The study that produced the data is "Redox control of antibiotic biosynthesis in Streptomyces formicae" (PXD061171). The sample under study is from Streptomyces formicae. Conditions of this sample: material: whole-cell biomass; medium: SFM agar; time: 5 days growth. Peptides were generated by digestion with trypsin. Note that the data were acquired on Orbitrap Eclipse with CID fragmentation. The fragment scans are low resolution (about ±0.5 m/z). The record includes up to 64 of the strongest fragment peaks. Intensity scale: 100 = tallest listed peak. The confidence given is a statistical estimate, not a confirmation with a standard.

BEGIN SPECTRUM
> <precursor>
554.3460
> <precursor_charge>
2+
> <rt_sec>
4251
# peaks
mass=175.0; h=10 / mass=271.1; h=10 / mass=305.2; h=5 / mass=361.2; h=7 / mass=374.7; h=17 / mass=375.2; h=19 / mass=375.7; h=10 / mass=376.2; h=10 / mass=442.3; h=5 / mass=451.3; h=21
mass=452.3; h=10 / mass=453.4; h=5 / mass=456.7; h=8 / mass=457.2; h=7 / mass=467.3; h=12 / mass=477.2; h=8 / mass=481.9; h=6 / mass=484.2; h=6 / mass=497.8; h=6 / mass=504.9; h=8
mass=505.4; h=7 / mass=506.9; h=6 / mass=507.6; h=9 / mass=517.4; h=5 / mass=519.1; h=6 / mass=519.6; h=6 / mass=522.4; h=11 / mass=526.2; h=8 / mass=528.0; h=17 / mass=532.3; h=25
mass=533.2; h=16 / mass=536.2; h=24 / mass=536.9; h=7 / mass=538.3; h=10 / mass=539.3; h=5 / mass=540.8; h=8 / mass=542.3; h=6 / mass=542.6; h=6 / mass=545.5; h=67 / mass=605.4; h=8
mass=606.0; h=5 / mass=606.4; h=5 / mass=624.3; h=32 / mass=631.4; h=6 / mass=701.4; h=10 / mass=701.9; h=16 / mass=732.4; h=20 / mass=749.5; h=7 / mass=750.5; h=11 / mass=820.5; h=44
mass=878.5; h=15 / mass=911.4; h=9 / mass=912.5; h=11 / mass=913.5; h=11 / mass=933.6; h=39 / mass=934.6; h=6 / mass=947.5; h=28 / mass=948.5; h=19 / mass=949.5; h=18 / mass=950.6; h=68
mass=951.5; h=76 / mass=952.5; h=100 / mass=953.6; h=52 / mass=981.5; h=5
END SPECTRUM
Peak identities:
- 175.0: y_1
- 271.1: y_2-NH3
- 467.3: y_4-NH3
- 477.2: b_2
- 484.2: y_4
- 545.5: precursor-H2O++
- 624.3: b_3
- 631.4: y_5
- 732.4: y_6
- 820.5: b_5
- 933.6: b_6
- 934.6: b_6 isotope
Candidates:
#1 (tmtpro)-ATFPVLR | 0.98
Molecular formula: C46[13C]7H87N11[15N]2O12; Theoretical neutral mass: 1106.6773 Da; Explained intensity: 24%; Cleavages seen: 5 of 6; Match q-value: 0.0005; Species: Streptomyces formicae; Observed mass: 1106.677 Da